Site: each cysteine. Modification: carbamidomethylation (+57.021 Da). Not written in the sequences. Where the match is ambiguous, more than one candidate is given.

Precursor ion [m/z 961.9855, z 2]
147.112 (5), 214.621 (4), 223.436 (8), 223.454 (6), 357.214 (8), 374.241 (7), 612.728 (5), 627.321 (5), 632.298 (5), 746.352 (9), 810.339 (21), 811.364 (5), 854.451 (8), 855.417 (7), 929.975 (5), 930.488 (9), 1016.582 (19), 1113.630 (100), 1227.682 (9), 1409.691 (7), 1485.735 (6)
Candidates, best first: {"KYM(+15.99)QENPPPTAYLNLK": "90%"}
PTMs: oxidation on M3; Monoisotopic mass: 1921.9608 Da; Intensity explained: 71%; Bonds covered: 5 of 15; Protein: Uncharacterized aminotransferase OR putativesoluble hydrogenase, small subunit (NVIE_011960, A0A060HFQ8); Precursor neutral mass: 1921.956 Da; Order not fixed by the main ion series: K1-E5, P8-L13, N14-L15
Marked peaks: y1 (147.11); y3-NH3 (357.21); y3 (374.24); b6-CH4SO (746.35); b6 (810.34); y9 (1016.58); y10 (1113.63); y11 (1227.68); b13-CH4SO (1485.74)

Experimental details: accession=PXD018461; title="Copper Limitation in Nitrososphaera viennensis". In terms of species, the sample is from Nitrososphaera viennensis EN76. Recorded for this sample: strain: EN76; material: cells; treatment: copper limitation (TETA chelator); time: 13 days; extract: TRIzol protein extract. Proteins were cut into peptides with trypsin. The mass spectrometer used for acquisition was Q Exactive Plus. Note that fragments of known charge are reported as if singly charged.